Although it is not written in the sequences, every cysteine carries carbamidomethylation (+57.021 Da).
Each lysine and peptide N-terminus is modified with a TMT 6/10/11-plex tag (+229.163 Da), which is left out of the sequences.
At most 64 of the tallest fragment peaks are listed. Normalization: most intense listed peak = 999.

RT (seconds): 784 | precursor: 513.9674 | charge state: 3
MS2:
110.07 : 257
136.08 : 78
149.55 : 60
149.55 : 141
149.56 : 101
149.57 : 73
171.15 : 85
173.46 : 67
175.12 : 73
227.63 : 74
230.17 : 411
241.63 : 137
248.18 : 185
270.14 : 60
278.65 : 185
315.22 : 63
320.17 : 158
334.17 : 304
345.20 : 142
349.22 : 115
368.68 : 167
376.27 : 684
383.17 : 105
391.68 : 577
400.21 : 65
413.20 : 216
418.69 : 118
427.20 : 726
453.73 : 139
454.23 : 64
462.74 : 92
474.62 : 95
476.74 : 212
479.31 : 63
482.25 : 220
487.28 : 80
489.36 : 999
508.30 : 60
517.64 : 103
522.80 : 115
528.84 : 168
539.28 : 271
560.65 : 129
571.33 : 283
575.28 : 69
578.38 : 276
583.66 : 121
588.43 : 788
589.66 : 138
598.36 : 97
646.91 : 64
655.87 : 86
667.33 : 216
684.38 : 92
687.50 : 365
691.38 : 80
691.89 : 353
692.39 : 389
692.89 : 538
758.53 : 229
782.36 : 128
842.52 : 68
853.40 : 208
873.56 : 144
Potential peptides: {"DHGQN[Deamidated]AVVLK": "99%"}
Modifications: deamidation on N5 | Chemical formula: C62[13C]8H116N16[15N]2O20 | Monoisotopic mass: 1538.8822 Da | Error: -1.2 ppm | Bond coverage: 9 of 9 | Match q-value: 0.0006
Peak identities: {"110.07": "immonium H", "230.17": "intact tag", "241.63": "b2++", "270.14": "b3++", "334.17": "b4++", "345.20": "b1", "376.27": "y1", "383.17": "b5-NH3++", "391.68": "b5++", "418.69": "b6-NH3++", "427.20": "b6++", "476.74": "b7++", "482.25": "b2", "489.36": "y2", "539.28": "b3", "588.43": "y3", "598.36": "y9++", "667.33": "b4", "687.50": "y4", "758.53": "y5", "782.36": "b5", "853.40": "b6", "873.56": "y6"}

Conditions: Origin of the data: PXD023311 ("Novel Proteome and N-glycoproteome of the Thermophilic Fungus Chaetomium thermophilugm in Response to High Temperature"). The biological source of the sample is Thermochaetoides thermophila. The sample: strain: CGMCC 3.17990; material: mycelium; medium: CCM medium; time: 3 days growth; temperature: 30, 50 and 55 °C mixed in one TMT set; fraction: 11. The digest was prepared with trypsin. For these measurements the instrument was Q Exactive Plus and fragmentation was done by HCD.